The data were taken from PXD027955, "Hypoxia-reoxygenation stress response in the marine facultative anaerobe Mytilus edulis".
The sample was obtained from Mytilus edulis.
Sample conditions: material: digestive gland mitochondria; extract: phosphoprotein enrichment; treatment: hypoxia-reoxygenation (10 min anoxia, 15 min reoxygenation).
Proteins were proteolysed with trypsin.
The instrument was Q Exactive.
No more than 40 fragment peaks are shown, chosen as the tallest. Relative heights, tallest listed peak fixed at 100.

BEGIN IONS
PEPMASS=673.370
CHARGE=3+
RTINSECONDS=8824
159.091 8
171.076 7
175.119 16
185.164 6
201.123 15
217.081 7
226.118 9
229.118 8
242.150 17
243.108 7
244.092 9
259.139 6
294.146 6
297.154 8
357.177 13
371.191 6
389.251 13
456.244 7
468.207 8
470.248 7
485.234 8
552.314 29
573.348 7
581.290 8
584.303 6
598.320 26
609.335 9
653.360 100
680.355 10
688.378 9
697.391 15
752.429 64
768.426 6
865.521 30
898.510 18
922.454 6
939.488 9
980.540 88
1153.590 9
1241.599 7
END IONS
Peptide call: LQENLVANGVDLVTYLTR [0.99]
Elemental formula: C89H148N24O29; Bonds covered: 14 of 17; Protein's organism: Mytilus edulis; Stretches of unproven order: L1-Q2, N8-G9, L16-T17
Annotated peaks: y1 (175.119), VT internal (201.123), DL internal (229.118), b2 (242.150), ANG internal (243.108), EN internal (244.092), y2-NH3 (259.139), ENL internal (357.177), b3 (371.191), y3 (389.251), ENLV internal (456.244), b4-NH3 (468.207), b4 (485.234), y4 (552.314), b5-NH3 (581.290), b5 (598.320), y5 (653.360), b6-NH3 (680.355), b6 (697.391), y6 (752.429), b7 (768.426), y7 (865.521), b9-NH3 (922.454), b9 (939.488), y8 (980.540), b11 (1153.590)